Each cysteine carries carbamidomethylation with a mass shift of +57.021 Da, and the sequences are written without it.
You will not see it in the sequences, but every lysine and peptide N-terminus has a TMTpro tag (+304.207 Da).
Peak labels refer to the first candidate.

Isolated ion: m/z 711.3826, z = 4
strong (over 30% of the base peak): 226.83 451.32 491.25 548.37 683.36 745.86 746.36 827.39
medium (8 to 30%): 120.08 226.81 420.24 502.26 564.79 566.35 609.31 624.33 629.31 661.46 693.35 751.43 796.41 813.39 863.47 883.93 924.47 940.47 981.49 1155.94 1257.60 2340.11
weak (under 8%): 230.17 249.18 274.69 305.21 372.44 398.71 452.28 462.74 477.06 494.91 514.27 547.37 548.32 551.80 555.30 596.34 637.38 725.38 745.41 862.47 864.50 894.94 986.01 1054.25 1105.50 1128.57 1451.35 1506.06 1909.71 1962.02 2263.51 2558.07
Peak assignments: 451.32 y1; 566.35 y2; 637.38 y3; 751.43 y4; 864.50 y5; 502.26 b6 2+; 551.80 b7 2+; 609.31 b8 2+; 745.86 b11 2+; 827.39 b12 2+; 883.93 b13 2+; 940.47 b14 2+; 305.21 tag ion; 746.36 b11 2+ iso1
Possible identities: {"AEYTPHVDTGDYIIVLNADK": 0.99}
Mods: only the fixed ones
Chemical formula: C116[13C]14H202N26[15N]4O40
Matched intensity: 30%
Bond coverage: 12 of 19
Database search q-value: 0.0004

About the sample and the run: Digestion: trypsin. Acquisition was done on Orbitrap Fusion Lumos.